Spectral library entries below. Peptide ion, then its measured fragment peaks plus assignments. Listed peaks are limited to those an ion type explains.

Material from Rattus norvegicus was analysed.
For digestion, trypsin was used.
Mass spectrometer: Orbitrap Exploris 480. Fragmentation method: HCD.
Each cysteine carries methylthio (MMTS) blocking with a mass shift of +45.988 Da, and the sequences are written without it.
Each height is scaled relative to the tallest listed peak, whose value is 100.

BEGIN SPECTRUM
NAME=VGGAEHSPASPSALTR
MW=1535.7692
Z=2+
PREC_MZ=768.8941
m/z,I(rel) (%),assignment
110.071,9,imm(H)
129.102,3,a2+
175.119,6,y1+
214.118,3,b3+
225.099,6,int. HS
257.160,3,a4+
267.108,3,int. EH
285.156,3,b4+
315.127,3,int. GGAE
414.197,4,b5+
523.262,13,a6+
551.256,28,b6+
553.292,13,y11-H2O++
562.295,20,y11++
610.291,8,a7+
617.815,3,y12-H2O++
620.276,9,b7-H2O+
626.816,4,y12++
638.289,47,b7+
644.372,14,y6+
681.842,3,b15++
690.846,7,y14++
719.354,8,y15++
731.408,6,y7+
759.885,55,parent-H2O++
802.442,4,y8+
875.402,4,b10-H2O+
893.411,5,b10+
899.493,100,y9+
986.526,54,y10+
1123.585,14,y11+
1252.629,3,y12+
END SPECTRUM
Confidence in the match: confident, 99%

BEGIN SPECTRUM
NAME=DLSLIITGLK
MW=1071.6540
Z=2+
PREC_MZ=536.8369
m/z,I(rel) (%),assignment
129.102,4,y1-H2O+
130.086,2,y1-NH3+
147.113,7,y1+
199.180,3,int. LI-CO
201.123,100,a2+
227.175,3,int. LI
229.118,24,b2+
260.196,2,y2+
272.161,2,int. ITG
298.139,13,b3-H2O+
314.207,4,y6-NH3++
316.150,11,b3+
317.218,7,y3+
385.246,2,int. IITG
411.223,7,b4-H2O+
418.266,14,y4+
429.235,3,b4+
531.350,21,y5+
644.433,33,y6+
757.517,17,y7+
826.544,2,y8-H2O+
844.549,57,y8+
END SPECTRUM
Confidence in the match: confident, 99%